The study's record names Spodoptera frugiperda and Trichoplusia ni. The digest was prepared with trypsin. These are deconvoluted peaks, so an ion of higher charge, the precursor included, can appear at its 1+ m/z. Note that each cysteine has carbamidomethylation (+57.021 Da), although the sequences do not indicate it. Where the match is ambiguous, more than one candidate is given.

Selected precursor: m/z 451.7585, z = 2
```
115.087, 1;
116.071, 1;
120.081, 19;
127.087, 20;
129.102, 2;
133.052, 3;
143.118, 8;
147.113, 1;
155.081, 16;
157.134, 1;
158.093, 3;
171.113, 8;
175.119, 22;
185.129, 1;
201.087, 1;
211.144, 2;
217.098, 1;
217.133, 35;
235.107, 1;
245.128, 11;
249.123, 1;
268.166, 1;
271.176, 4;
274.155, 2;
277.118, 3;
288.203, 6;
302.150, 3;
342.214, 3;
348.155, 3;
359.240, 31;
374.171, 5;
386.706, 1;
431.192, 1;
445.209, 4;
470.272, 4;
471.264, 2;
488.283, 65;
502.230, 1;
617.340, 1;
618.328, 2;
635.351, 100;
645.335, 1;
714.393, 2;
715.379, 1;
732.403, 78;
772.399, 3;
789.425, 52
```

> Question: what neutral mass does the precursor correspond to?
Multiplying (m/z − 1.00728) by 2 gives a neutral mass of 901.502 Da.

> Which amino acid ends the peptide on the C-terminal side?
Arginine, R.

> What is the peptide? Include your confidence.
- LGPFEAIR | 99%

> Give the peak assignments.
175.12 -> y1, 288.20 -> y2, 359.24 -> y3, 488.28 -> y4, 635.35 -> y5, 732.40 -> y6, 789.43 -> y7, 171.11 -> b2, 268.17 -> b3, 158.09 -> y1-NH3, 271.18 -> y2-NH3, 342.21 -> y3-NH3, 470.27 -> y4-H2O, 617.34 -> y5-H2O, 618.33 -> y5-NH3, 714.39 -> y6-H2O, 715.38 -> y6-NH3, 772.40 -> y7-NH3, 386.71 -> y7-NH3(2+), 143.12 -> a2, 127.09 -> internal GP-CO, 155.08 -> internal GP, 157.13 -> internal AI-CO, 185.13 -> internal AI, 201.09 -> internal EA, 217.13 -> internal PF-CO, 245.13 -> internal PF, 249.12 -> internal FE-CO, 277.12 -> internal FE, 302.15 -> internal GPF, 348.16 -> internal FEA, 374.17 -> internal PFE, 431.19 -> internal GPFE, 445.21 -> internal PFEA, 120.08 -> immonium F

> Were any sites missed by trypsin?
There are none.

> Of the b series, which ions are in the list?
b2 and b3.

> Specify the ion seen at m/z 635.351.
mz=635.351; ion=y5; description=the last 5 residues (FEAIR), charge 1+